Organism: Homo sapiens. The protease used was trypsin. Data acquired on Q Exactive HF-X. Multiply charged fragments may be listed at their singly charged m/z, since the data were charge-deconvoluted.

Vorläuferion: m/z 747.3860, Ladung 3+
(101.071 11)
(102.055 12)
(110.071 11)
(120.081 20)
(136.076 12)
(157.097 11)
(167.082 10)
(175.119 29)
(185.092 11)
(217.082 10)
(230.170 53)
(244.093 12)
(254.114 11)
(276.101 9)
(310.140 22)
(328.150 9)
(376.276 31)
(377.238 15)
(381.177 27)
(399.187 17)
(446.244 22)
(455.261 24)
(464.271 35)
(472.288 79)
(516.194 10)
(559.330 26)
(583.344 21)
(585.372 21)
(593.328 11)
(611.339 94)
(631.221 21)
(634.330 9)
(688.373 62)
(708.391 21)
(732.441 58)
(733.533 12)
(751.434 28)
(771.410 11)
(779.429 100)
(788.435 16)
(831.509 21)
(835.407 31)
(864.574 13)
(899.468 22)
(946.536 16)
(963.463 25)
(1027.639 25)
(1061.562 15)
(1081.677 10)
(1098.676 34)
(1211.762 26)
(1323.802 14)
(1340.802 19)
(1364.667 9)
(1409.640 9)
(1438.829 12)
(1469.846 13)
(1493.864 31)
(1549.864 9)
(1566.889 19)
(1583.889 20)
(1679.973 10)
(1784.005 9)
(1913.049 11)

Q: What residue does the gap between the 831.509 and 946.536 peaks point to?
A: Gap of 115.027 observed, consistent with residue mass 115.027 for aspartate (D).

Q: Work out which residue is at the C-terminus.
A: Arginine (R)

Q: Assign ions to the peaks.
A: [(102.055, "imm. E"), (120.081, "imm. F"), (157.097, "internal-PS-CO"), (167.082, "internal-PS-H2O"), (175.119, "y1"), (185.092, "internal-PS"), (217.082, "internal-SE"), (230.170, "whole tag"), (377.238, "b1"), (455.261, "y4-NH3"), (464.271, "b2"), (472.288, "y4"), (516.194, "internal-PSSED"), (583.344, "a3"), (585.372, "y5"), (593.328, "b3-H2O"), (611.339, "b3"), (631.221, "internal-PSSEDD"), (708.391, "b4"), (732.441, "y6"), (751.434, "a5"), (779.429, "b5"), (831.509, "y7"), (946.536, "y8"), (1061.562, "y9"), (1364.667, "y12"), (1409.640, "b11")]

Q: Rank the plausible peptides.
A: [TMT6plex]-FSFPAPSSEDDVFIPTVR, probability 99%